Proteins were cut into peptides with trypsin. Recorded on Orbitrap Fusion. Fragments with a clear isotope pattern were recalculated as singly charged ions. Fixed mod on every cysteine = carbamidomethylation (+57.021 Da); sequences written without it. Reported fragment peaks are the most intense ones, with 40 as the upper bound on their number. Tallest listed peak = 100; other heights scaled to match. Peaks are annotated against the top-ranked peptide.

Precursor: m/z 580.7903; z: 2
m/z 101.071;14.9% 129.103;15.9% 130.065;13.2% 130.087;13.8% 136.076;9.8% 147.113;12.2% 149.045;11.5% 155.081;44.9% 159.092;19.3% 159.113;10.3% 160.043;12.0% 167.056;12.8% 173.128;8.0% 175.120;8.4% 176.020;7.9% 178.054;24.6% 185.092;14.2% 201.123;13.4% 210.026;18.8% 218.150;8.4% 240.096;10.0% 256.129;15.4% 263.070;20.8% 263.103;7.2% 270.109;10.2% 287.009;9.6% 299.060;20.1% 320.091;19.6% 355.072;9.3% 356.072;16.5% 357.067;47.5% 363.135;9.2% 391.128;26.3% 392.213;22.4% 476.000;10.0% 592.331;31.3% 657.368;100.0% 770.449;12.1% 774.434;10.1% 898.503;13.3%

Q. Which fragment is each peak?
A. 175.120 is y(1), 263.070 is b(2), 320.091 is b(3), 363.135 is a(4), 391.128 is b(4), 657.368 is y(6), 770.449 is y(7), 898.503 is y(9)

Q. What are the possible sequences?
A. {"M[Oxidation]DGAIPNLSAR": "99%"}